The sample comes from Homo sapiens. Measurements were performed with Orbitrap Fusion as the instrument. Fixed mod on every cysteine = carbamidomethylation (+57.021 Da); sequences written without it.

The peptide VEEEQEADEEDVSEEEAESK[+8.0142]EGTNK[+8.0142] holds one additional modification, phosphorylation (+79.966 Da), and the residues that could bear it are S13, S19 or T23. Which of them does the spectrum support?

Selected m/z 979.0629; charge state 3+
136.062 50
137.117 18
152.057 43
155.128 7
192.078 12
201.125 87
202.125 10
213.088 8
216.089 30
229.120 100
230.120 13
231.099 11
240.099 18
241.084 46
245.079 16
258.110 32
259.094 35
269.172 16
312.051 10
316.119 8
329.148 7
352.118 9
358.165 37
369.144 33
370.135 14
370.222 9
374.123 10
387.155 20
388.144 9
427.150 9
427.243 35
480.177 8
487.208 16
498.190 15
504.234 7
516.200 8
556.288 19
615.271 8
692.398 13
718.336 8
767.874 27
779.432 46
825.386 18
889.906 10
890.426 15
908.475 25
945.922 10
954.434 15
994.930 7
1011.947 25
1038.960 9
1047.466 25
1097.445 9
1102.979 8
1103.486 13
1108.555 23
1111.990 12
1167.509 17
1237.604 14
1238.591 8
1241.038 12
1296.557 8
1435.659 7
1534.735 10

S13 is the modified position, so the peptide reads VEEEQEADEEDVS[+79.9663]EEEAESK[+8.0142]EGTNK[+8.0142]. The ion evidence from y7 at 779.432, y8 at 908.475 and y10 at 1108.555 matches a modified S13 and not a modification on S19. The evidence from y4 at 427.243, y7 at 779.432 and y8 at 908.475 fits S13 and not T23.

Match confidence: 99%
Annotation: y1-H2O at 137.117 | y1 at 155.128 | a2 at 201.125 | a2 13C at 202.125 | b2 at 229.120 | internal EQ-CO at 230.120 | internal EE-CO at 231.099 | internal EQ-H2O at 240.099 | internal EE-H2O at 241.084 | internal DE at 245.079 | internal EQ at 258.110 | internal EE at 259.094 | y2 at 269.172 | internal EAD at 316.119 | internal QEA at 329.148 | b3 at 358.165 | internal EEQ-H2O at 369.144 | y3 at 370.222 | internal DEE at 374.123 | internal EEQ at 387.155 | internal EEE at 388.144 | y4 at 427.243 | b4 at 487.208 | internal EEEQ at 516.200 | y5 at 556.288 | b5 at 615.271 | y6 at 692.398 | y13-H3PO4²⁺ at 718.336 | y14-H3PO4²⁺ at 767.874 | y7 at 779.432 | y15-H3PO4²⁺ at 825.386 | y16-H3PO4²⁺ at 889.906 | y8 at 908.475 | y17-H3PO4²⁺ at 954.434 | y18-H3PO4²⁺ at 1011.947 | y19-H3PO4²⁺ at 1047.466 | y10 at 1108.555 | y20-H3PO4²⁺ at 1111.990 | y11 at 1237.604 | y11 13C at 1238.591 | y13-H3PO4 at 1435.659 | y14-H3PO4 at 1534.735